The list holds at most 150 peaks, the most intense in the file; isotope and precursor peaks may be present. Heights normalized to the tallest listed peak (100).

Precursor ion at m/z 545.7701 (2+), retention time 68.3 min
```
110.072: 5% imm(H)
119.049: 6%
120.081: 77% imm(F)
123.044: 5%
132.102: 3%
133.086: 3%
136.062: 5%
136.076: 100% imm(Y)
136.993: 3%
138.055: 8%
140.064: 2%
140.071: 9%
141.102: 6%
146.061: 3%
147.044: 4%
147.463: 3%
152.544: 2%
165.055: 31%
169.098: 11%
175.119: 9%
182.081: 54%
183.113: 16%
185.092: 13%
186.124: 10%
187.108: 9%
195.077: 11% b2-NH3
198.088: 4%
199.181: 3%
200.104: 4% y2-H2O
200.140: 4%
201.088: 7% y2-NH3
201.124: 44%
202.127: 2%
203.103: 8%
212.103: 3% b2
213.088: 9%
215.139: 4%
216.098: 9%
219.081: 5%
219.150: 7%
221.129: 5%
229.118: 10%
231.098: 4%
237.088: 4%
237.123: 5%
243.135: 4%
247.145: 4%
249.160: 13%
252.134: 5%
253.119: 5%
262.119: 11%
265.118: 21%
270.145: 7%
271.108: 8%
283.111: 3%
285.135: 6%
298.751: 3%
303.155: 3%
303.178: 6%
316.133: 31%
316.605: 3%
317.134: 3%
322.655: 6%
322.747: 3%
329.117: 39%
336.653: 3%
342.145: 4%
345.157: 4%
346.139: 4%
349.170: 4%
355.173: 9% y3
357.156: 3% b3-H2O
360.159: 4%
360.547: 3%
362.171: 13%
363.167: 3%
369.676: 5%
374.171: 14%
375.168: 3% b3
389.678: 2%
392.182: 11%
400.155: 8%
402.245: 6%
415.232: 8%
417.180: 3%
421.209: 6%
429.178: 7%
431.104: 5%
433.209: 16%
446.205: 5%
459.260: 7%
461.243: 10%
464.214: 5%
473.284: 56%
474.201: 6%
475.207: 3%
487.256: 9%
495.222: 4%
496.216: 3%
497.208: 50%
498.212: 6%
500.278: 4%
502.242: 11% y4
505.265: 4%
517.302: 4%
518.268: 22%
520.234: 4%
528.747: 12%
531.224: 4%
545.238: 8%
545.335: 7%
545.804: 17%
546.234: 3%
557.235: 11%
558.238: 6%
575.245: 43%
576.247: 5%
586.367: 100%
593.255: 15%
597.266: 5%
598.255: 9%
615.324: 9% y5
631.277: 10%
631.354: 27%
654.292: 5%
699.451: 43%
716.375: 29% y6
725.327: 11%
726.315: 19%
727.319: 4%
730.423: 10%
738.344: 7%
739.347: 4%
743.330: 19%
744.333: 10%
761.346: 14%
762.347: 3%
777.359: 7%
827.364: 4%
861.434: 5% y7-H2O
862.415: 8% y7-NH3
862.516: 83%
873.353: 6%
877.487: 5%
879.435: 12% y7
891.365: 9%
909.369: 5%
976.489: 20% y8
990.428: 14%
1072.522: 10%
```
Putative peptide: NPYTIFHQA, 0.99
Mods: none
Explained intensity: 18%
Taxon: Homo sapiens
Stretches of unproven order: H7-A9
Probably co-isolated: EVYIIAVQR (2+, m/z 545.82): y1 175.119, b2 229.118, y2 303.178, b3 392.182, y3 402.245, y4 473.284, b4 505.265, y5 586.367, y6 699.451, y7 862.516

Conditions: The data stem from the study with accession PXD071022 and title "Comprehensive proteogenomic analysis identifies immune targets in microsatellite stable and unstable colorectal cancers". The biological source of the sample is Homo sapiens. The sample: material: primary tumor tissue (colon); clinical group: colorectal adenocarcinoma; extract: HLA class I peptides (W6/32 immunoprecipitation). Which protease was used? None; the peptides were measured undigested. MS instrument: Orbitrap Ascend.